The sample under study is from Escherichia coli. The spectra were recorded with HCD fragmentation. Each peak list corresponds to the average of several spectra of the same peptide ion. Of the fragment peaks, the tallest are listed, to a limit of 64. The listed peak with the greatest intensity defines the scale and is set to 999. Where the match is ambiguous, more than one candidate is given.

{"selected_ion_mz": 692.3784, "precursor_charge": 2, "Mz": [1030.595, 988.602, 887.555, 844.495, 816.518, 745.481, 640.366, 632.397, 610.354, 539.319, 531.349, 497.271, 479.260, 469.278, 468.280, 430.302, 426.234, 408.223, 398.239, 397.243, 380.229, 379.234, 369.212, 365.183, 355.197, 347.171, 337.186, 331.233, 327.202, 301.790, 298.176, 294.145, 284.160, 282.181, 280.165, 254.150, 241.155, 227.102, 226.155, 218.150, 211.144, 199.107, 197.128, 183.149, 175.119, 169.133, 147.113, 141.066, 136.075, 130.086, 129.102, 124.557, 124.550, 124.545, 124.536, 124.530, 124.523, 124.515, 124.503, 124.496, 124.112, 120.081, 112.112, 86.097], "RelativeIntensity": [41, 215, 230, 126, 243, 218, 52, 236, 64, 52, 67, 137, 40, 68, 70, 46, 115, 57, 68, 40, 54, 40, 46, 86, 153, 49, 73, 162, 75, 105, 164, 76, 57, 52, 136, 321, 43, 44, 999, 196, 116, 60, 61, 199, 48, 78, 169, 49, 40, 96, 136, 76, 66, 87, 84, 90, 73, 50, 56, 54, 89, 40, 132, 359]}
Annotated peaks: 147.113 y_1 +K; 218.150 y_2 +A; 331.233 y_3 +L; 430.302 y_4 +V; 531.349 y_5 +T; 632.397 y_6 +T; 745.481 y_7 +I; 816.518 y_8 +A; 887.555 y_9 +A; 988.602 y_10 +T; 129.102 y_1-H2O; 130.086 y_1-NH3; 298.176 b_3-H3PO4; 86.097 immonium L/I
Best hit: TT(+79.97)LTAAITTVLAK, toss-up, 60%; alternatively T(+79.97)TLTAAITTVLAK, toss-up, 40%